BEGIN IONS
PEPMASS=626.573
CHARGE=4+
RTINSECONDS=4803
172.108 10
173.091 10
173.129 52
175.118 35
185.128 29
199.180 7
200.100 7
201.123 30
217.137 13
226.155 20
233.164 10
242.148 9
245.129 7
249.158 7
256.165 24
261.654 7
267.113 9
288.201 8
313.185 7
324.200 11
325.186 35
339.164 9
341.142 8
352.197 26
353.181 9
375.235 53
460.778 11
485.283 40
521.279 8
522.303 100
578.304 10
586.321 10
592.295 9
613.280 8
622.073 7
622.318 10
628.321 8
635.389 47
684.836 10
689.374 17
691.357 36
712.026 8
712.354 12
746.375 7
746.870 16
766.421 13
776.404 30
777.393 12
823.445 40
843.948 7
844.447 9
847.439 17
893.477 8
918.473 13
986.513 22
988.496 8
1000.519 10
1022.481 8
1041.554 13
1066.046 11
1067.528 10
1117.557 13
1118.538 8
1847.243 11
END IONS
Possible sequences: {"QAGIPKEEEYKLMYGMLFSIR": "99%"}
Modifications: none
Theoretical neutral mass: 2502.2651 Da
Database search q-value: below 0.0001
Organism: Homo sapiens
Stretches of unproven order: Q1-A2, G3-I4, P5-L12
Peaks accounted for: 175.118 (y1); 288.201 (y2); 375.235 (y3); 522.303 (y4); 261.654 (y4^2); 635.389 (y5); 766.421 (y6); 823.445 (y7); 986.513 (y8); 1117.557 (y9); 1067.528 (y17^2); 712.026 (y17^3); 200.100 (b2); 352.197 (b4-18); 353.181 (b4-17); 628.321 (b11-18^2); 172.108 (a2); 622.073 (precursor-18^4); 622.318 (precursor-17^4); 242.148 (AGI internal); 613.280 (PKEEE internal); 712.354 (y17^3 13C)

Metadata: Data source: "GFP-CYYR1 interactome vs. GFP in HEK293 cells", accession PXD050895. Sampled organism(s): Homo sapiens. The sample: strain: HEK293; material: cell lysate; extract: GFP-Trap affinity pull-down. Digestion protease: trypsin. MS/MS on Q Exactive HF-X, fragmentation by HCD.